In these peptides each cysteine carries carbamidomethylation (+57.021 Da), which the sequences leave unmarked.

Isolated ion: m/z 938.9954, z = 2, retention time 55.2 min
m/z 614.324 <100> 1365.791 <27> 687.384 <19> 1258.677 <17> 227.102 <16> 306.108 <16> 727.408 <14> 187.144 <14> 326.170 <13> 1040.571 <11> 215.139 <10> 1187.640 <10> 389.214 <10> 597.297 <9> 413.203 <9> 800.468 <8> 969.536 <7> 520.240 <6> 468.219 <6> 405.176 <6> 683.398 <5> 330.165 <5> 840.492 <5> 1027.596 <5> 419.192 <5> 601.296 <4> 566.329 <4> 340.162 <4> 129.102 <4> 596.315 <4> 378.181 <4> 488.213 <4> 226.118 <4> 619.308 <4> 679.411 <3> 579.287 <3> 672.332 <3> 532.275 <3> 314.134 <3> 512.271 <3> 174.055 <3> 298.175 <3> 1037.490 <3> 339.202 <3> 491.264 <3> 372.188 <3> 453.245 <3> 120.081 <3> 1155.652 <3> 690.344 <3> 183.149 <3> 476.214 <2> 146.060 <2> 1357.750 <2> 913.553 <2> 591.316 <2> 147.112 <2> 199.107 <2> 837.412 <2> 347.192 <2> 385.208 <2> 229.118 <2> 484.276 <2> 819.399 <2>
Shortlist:
#1 TIDW[+3.9949]VAFAEIIPQNQK - probable, 90%
Elemental formula: C86H133N21O26
Calculated mass: 1875.9731 Da
Error: +1.7 ppm
Intensity explained: 66%
Backbone bonds with an ion: 12 of 15
Protein match: ATP synthase peripheral stalk subunit d, mitochondrial (ATP5PD, O75947)
Position in protein: 10-25
Measured neutral mass: 1875.976 Da
Stretches of unproven order: T1-I2, P12-Q13, N14-Q15
Marked peaks: imm(F) at 120.081; y1-H2O at 129.102; y1 at 147.112; a2 at 187.144; b2 at 215.139; internal PQ at 226.118; internal ID at 229.118; internal DW[+3.9949] at 306.108; b3 at 330.165; internal IPQ at 339.202; internal PQN at 340.162; y3-NH3 at 372.188; y3 at 389.214; internal DW[+3.9949]V at 405.176; internal IDW[+3.9949] at 419.192; internal IPQN at 453.245; internal PQNQ at 468.219; internal DW[+3.9949]VA at 476.214; y9-NH3^2 at 512.271; b4 at 520.240; a5 at 591.316; y5-NH3 at 597.297; b5-H2O at 601.296; y5 at 614.324; b5 at 619.308; b6-H2O at 672.332; b6 at 690.344; y6 at 727.408; b7-H2O at 819.399; b7 at 837.412; y7 at 840.492; y8 at 969.536; b9 at 1037.490; y9 at 1040.571; y10 at 1187.640; y11 at 1258.677; y12 at 1357.750

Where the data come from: Origin (species): Homo sapiens. Cleaved with trypsin. These are HCD spectra acquired on Q Exactive.